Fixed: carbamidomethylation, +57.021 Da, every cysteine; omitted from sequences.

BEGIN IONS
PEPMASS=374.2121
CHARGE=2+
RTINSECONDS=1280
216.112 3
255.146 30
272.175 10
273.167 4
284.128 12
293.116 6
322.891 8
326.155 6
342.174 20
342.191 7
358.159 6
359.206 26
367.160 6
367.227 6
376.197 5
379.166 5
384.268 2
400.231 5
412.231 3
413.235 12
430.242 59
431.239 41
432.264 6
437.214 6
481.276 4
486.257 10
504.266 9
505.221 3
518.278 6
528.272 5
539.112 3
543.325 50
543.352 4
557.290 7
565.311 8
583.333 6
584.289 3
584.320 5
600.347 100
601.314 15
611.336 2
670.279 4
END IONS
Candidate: FGIASPR
Match confidence: 99%
Also possible: none
Modified residues: none; Calculated monoisotopic mass: 746.4075 Da; Precursor error: +2.8 ppm; Backbone bonds with an ion: 5 of 6; Protein: 4-hydroxythreonine-4-phosphate dehydrogenase (pdxA, Q57E57); Position in protein: 206-212; Taxon: Brucella abortus
What each peak is:
mz,ion
600.35,y6
430.24,y4
543.33,y5
255.15,y2-NH3
359.21,y3
342.17,y3-NH3
272.18,y2
412.23,y4-H2O

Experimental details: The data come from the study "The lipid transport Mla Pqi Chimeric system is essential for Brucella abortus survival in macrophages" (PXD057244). The sample derives from Brucella abortus. Proteins were digested with trypsin. MS instrument: timsTOF Pro.